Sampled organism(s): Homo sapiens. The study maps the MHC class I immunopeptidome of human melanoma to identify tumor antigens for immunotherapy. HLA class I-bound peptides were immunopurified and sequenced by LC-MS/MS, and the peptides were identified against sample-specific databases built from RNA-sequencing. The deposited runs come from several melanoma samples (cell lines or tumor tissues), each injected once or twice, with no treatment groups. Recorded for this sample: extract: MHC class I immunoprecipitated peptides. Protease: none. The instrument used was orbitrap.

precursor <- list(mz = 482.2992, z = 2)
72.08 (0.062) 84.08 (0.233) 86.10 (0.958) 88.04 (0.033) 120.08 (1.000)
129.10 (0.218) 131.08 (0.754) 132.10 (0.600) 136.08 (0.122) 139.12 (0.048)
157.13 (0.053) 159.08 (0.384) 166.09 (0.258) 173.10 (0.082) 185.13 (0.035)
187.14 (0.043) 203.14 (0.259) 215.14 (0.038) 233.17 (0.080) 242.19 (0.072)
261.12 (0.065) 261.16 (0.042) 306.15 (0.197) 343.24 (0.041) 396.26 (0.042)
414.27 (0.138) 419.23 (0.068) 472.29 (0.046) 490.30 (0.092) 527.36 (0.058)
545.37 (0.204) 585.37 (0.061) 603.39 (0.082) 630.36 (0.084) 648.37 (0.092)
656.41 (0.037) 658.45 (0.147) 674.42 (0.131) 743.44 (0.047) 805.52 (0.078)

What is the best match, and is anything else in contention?
SAFLKTIAL
Estimated confidence: 99%

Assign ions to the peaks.
132.10 y1; 203.14 y2; 545.37 y5; 658.45 y6; 805.52 y7; 159.08 b2; 306.15 b3; 419.23 b4; 648.37 b6; 185.13 y2-H2O; 527.36 y5-H2O; 630.36 b6-H2O; 743.44 b7-H2O; 131.08 a2; 187.14 int(TI-CO); 215.14 int(TI); 233.17 int(FL-CO); 242.19 int(LK); 261.16 int(FL); 343.24 int(LKT); 414.27 int(KTIA); 490.30 int(FLKT); 84.08 imm K-NH3; 86.10 imm L/I; 120.08 imm F

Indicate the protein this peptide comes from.
Mitochondrial import inner membrane translocase subunit TIM50 (TIMM50, Q3ZCQ8), residues 280 to 288.

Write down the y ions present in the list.
y1, y2, y5, y6 and y7.

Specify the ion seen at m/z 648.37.
Ion: b6. m/z: 648.37. Corresponds to the first 6 residues (SAFLKT), charge 1+.